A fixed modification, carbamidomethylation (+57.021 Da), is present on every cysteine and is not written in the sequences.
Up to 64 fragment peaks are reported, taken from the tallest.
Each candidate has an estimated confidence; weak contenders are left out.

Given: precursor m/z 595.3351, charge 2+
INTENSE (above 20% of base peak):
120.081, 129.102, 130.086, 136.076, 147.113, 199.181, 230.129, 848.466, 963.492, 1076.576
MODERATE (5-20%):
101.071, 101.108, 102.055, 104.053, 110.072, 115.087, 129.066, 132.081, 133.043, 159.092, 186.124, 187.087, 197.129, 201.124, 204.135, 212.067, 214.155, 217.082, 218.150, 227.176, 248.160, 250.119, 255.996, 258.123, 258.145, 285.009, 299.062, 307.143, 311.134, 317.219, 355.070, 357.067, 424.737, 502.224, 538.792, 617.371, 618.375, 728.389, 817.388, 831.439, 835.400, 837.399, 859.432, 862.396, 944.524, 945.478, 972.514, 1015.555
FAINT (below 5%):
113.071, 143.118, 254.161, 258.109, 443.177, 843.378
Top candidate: ILDTERMLAK [very high, 99%]
Elemental formula: C51H92N14O16S; Precursor mass error: +1.7 ppm; Intensity explained: 57%; Bond coverage: 8 of 9; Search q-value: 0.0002; Protein: Cleavage stimulation factor subunit 1 (Cstf1, Q99LC2); Stretches of unproven order: T4-E5
Assigned peaks: 101.11 -> immonium K; 102.06 -> immonium E; 104.05 -> immonium M; 129.10 -> y1-H2O; 130.09 -> y1-NH3; 147.11 -> y1; 199.18 -> a2; 201.12 -> y2-NH3; 217.08 -> internal DT; 218.15 -> y2; 227.18 -> b2; 424.74 -> y7^2; 502.22 -> internal DTER; 538.79 -> y9^2; 618.38 -> y5; 728.39 -> b6; 831.44 -> y7-NH3; 848.47 -> y7; 859.43 -> b7; 944.52 -> a8; 945.48 -> y8-H2O; 963.49 -> y8; 972.51 -> b8; 1076.58 -> y9

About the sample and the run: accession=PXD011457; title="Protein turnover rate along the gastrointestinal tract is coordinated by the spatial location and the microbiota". The analysed material came from Mus musculus. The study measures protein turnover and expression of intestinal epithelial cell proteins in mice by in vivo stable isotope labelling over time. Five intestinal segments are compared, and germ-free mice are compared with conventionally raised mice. Recorded for this sample: fraction: SAX fraction pH 11. Proteins were subjected to digestion with trypsin. Frag. method: HCD.